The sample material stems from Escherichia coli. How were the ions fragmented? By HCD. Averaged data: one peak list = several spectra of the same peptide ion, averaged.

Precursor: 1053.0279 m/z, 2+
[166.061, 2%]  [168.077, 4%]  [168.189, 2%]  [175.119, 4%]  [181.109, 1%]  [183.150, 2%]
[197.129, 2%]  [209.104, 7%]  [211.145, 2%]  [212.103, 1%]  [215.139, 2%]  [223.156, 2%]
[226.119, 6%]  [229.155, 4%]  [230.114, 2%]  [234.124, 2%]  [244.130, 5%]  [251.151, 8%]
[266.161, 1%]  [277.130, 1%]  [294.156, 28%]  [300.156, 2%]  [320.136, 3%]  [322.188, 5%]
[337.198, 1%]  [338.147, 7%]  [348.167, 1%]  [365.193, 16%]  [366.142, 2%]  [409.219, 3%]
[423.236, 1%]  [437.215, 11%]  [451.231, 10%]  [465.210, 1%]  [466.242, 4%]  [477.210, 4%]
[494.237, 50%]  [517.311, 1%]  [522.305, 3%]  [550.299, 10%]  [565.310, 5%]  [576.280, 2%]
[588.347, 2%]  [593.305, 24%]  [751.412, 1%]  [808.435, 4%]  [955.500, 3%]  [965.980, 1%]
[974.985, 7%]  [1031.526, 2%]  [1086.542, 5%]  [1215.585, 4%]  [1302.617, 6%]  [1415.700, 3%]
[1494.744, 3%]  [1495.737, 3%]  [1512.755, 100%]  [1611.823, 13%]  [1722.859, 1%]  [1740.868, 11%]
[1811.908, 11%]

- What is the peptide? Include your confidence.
  (+43.01)-IHAEVPLSEMFGYATQLR [0.99]

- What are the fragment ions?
  175.119 [y1], 517.311 [y4], 588.347 [y5], 751.412 [y6], 808.435 [y7], 955.500 [y8], 1086.542 [y9], 1215.585 [y10], 1302.617 [y11], 1415.700 [y12], 1512.755 [y13], 1611.823 [y14], 1740.868 [y15], 1811.908 [y16], 974.985 [y17++], 294.156 [b2], 365.193 [b3], 494.237 [b4], 593.305 [b5], 965.980 [b17++], 1494.744 [y13-H2O], 1495.737 [y13-NH3], 1722.859 [y15-H2O], 266.161 [a2], 337.198 [a3], 466.242 [a4], 565.310 [a5], 181.109 [int(HA-CO)], 183.150 [int(PL-CO)], 197.129 [int(VP)], 209.104 [int(HA)], 211.145 [int(PL)], 212.103 [int(TQ-H2O)], 230.114 [int(TQ)], 300.156 [int(AEV)], 320.136 [int(HAE-H2O)], 338.147 [int(HAE)], 437.215 [int(HAEV)]

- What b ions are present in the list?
  b2, b3, b4, b5 and b17.

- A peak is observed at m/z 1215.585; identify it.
  The signal at m/z 1215.585 is annotated y10: the last 10 residues (EMFGYATQLR), charge 1+.